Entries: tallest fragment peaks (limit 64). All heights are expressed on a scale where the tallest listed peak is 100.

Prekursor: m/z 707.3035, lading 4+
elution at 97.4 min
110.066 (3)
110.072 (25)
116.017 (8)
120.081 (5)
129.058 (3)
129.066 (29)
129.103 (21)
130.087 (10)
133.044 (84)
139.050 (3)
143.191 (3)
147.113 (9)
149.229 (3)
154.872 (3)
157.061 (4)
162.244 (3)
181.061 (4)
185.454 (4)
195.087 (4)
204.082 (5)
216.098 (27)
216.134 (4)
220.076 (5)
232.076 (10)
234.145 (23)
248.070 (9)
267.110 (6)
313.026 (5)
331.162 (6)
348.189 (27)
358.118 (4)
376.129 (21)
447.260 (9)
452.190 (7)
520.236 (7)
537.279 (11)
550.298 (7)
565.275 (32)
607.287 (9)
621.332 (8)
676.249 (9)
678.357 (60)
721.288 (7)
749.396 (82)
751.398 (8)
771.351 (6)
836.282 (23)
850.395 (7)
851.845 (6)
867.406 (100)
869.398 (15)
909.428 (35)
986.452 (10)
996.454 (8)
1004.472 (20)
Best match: GAEGHLLAC[Carbamidomethyl]SQC[Carbamidomethyl]SQC[Carbamidomethyl]YHPYC[Carbamidomethyl]VNSK
Confidence: very high, 99%
Competing matches: none
Theoretical neutral mass: 2825.1778 Da | Bond coverage: 15 of 23 | Taxon: Homo sapiens | Order not shown by the fragments: G1-A2, E3-H5, C12-Y16, P18-Y19
Assignments:
147.11: y1+ +K
234.15: y2+ +S
348.19: y3+ +N
447.26: y4+ +V
607.29: y5+ +C[Carbamidomethyl]
867.41: y7+ +PY
1004.47: y8+ +H
851.85: y13++
129.07: b2+ +GA
452.19: b5+ +EGH
565.28: b6+ +L
678.36: b7+ +L
749.40: b8+ +A
909.43: b9+ +C[Carbamidomethyl]
996.45: b10+ +S
129.10: y1-H2O+
130.09: y1-NH3+
216.13: y2-H2O+
331.16: y3-NH3+
986.45: y8-H2O+
537.28: a6+
195.09: internal GH
204.08: internal AC[Carbamidomethyl]-CO
216.10: internal SQ
220.08: internal C[Carbamidomethyl]S-CO
232.08: internal AC[Carbamidomethyl]
248.07: internal C[Carbamidomethyl]S
358.12: internal C[Carbamidomethyl]SQ-H2O
376.13: internal C[Carbamidomethyl]SQ
110.07: immonium H
133.04: immonium C(cam)

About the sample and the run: Taxon: Homo sapiens. Digestion was done with trypsin. The data were collected using HCD fragmentation.